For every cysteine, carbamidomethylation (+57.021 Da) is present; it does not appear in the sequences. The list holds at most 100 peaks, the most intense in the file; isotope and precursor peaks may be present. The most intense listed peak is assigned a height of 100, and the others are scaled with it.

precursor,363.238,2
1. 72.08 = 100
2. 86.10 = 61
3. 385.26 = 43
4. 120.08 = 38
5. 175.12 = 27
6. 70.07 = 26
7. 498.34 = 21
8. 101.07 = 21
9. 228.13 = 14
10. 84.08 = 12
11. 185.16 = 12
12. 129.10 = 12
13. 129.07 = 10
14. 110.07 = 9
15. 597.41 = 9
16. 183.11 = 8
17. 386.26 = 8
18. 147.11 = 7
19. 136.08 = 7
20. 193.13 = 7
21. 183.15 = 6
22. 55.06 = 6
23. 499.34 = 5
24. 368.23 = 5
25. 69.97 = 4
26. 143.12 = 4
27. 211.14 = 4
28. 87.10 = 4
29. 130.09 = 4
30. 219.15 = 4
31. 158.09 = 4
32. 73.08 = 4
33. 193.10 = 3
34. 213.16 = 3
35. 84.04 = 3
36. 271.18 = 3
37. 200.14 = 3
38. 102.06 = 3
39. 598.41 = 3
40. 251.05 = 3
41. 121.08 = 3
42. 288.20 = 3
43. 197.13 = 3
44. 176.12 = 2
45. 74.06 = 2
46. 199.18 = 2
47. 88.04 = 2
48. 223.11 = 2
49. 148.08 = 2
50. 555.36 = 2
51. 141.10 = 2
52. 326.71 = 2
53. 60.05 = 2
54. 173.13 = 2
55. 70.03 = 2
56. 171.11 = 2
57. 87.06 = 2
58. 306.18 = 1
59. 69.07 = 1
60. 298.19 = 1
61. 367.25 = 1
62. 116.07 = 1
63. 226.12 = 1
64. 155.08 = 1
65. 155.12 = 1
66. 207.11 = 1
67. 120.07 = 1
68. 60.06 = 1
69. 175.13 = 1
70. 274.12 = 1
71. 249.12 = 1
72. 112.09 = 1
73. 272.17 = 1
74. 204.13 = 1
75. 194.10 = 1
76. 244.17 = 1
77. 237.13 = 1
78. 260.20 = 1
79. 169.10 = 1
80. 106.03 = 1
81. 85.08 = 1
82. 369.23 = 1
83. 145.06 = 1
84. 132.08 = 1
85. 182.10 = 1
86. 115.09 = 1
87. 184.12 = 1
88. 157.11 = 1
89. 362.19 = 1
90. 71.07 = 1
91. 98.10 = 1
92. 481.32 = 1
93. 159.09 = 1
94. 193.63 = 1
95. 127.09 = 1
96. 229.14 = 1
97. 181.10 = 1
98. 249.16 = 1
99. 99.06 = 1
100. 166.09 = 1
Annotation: 175.12 y1, 288.20 y2, 385.26 y3, 498.34 y4, 597.41 y5, 129.07 b2, 228.13 b3, 157.11 y1-H2O, 158.09 y1-NH3, 271.18 y2-NH3, 367.25 y3-H2O, 368.23 y3-NH3, 481.32 y4-NH3, 101.07 a2, 200.14 a3, 143.12 internal AV-CO, 171.11 internal AV, 183.15 internal LP-CO, 185.16 internal VL-CO, 211.14 internal LP, 213.16 internal VL, 70.07 imm. P, 72.08 imm. V, 86.10 imm. L/I, 112.09 imm. R-NH3, 71.07 imm. P isotope, 73.08 imm. V isotope, 87.10 imm. L/I isotope, 176.12 y1 isotope, 229.14 b3 isotope, 369.23 y3-NH3 isotope, 386.26 y3 isotope, 499.34 y4 isotope, 598.41 y5 isotope
Interpretation: GAVLPIR (almost certain)
Bond coverage: 5 of 6; Source protein: S-adenosylmethionine synthase isoform type-2 (MAT2A, P31153); Species: Homo sapiens; Residues whose order the peaks leave open: G1-A2

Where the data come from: The biological source of the sample is Homo sapiens. The study examines how stable lentiviral overexpression of HDAC5 changes the proteome of four urothelial carcinoma cell lines (RT112, VM-Cub-1, SW1710, UM-UC-3), each compared with its vector-only control. A benign immortalized urothelial cell line (HBLAK) with vector only was included as a non-cancerous reference. Protein digestion was performed with trypsin. Instrument and fragmentation method: Q Exactive, HCD.